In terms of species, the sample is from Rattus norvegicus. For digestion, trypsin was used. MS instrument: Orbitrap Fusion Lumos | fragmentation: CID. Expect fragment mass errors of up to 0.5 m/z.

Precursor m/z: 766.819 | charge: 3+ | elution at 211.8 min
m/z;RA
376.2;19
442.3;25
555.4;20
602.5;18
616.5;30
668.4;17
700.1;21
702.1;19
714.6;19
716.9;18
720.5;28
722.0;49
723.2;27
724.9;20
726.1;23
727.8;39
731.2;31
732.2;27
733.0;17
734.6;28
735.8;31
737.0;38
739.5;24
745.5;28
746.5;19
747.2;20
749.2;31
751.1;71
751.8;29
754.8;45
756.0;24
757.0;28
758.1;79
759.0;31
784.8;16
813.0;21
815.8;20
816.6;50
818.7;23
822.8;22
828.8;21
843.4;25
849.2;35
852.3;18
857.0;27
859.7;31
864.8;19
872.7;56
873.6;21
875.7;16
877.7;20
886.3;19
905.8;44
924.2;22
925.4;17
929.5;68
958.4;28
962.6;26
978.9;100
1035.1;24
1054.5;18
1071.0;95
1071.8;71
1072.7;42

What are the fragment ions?
978.9,y13++
929.5,y12++
872.7,y11++
905.8,b12++
849.2,b11++
859.7,y5
731.2,y4
720.5,b9++
442.3,b2
555.4,b3
702.1,y7++
376.2,y1
602.5,y3
668.4,b4
784.8,b10++

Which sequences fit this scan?
(+229.16)-IVILGGNWK(+229.16)QELLK(+229.16)
Certainty: confident, 99%